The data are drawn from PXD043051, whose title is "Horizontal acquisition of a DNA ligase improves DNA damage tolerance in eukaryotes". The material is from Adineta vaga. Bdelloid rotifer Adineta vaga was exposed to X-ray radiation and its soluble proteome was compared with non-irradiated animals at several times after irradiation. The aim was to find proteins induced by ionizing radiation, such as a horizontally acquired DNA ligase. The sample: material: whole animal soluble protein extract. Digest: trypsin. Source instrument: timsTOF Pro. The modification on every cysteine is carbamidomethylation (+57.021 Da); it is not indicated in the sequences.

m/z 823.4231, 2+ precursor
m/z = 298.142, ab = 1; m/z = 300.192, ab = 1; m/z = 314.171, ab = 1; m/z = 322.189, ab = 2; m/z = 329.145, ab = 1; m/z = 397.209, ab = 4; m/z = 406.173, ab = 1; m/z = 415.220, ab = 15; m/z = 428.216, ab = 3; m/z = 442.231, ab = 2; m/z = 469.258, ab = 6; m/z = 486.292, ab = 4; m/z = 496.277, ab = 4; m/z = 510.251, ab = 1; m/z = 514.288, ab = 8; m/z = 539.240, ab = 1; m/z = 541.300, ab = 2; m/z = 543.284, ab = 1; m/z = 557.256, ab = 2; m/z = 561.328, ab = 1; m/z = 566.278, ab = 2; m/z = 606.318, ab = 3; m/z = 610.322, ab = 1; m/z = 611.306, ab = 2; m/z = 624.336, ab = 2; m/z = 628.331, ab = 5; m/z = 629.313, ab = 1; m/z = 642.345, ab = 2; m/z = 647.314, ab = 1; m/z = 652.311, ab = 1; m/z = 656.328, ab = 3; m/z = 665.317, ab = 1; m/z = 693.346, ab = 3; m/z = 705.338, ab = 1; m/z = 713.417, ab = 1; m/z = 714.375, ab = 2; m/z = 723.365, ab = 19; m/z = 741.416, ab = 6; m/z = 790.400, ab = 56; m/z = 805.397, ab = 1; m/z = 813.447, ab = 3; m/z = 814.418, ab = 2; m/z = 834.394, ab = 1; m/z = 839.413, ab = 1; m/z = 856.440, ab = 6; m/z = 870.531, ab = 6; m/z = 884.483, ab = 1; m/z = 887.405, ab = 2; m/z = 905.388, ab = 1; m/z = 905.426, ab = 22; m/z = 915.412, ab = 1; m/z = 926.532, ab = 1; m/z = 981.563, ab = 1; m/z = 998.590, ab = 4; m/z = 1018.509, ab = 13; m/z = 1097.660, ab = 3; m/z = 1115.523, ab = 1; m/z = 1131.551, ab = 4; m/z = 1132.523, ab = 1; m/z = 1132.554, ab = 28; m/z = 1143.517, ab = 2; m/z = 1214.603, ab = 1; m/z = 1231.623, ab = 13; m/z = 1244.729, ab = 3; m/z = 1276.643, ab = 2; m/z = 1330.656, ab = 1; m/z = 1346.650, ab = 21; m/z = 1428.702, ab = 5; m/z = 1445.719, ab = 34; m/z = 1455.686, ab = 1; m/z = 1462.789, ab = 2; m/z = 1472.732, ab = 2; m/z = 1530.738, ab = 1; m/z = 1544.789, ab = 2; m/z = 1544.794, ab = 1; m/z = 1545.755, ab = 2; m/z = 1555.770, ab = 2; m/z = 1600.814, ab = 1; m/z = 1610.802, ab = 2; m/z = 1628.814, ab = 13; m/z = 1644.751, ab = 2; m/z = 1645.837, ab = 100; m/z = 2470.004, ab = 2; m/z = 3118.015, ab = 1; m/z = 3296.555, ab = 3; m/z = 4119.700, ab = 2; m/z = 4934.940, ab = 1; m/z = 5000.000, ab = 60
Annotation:
322.189  y2
469.258  y3
606.318  y4
693.346  y5
790.400  y6
905.426  y7
1018.509  y8
1132.554  y9
1231.623  y10
1346.650  y11
1445.719  y12
723.365  y12^2
1544.789  y13
300.192  b3
415.220  b4
514.288  b5
628.331  b6
741.416  b7
856.440  b8
1115.523  y9-NH3
1214.603  y10-NH3
665.317  y11-NH3^2
1428.702  y12-NH3
397.209  b4-H2O
496.277  b5-H2O
610.322  b6-H2O
611.306  b6-NH3
839.413  b8-NH3
486.292  a5
713.417  a7
814.418  parent-H2O^2
1645.837  parent
314.171  internal VVD
329.145  internal DVN
428.216  internal VDVN
442.231  internal DVNL
Peptide call: TVVDVNLDPSHFFR (very strong)
Molecular formula: C75H112N20O22
Mass error: +3.4 ppm
Residues whose order the peaks leave open: F13-R14